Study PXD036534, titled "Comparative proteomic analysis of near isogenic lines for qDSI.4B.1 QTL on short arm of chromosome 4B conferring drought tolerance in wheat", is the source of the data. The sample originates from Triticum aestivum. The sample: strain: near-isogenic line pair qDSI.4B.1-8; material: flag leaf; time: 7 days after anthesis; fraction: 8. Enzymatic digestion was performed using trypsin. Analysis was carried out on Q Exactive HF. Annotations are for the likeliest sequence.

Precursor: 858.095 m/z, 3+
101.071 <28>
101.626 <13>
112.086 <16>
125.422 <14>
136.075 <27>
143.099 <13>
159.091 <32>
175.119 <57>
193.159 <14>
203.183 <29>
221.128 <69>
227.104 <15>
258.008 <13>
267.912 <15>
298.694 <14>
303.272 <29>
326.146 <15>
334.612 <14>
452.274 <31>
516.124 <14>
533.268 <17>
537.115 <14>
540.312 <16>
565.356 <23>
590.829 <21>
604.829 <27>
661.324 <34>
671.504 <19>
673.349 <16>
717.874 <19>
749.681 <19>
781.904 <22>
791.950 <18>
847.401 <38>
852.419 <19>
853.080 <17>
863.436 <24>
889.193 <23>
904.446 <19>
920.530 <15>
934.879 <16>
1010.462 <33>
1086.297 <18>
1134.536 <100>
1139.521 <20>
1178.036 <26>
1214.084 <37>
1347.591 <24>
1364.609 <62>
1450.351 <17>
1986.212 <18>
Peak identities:
101.071	immonium Q
112.086	immonium R-NH3
136.075	immonium Y
159.091	immonium W
175.119	y1+
452.274	b1+
533.268	y5+
540.312	b6++
565.356	b2+
604.829	b7++
661.324	y6+
717.874	b9++
781.904	b10++
847.401	y7+
852.419	parent-NH3+++
863.436	b11++
1010.462	y8+
1347.591	y11-NH3+
1364.609	y11+
Putative IDs:
- [+304.2054]-FITREQEPEQYWQTAGER | confident
Mods: an iTRAQ 8-plex tag on the N-terminus
Molecular formula: C107[13C]7H170N31[15N]O36
Monoisotopic mass: 2571.2661 Da
Cleavages seen: 10 of 17
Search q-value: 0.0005
Precursor neutral mass: 2571.263 Da
Order not fixed by the main ion series: T3-Q6, P8-E9, T14-E17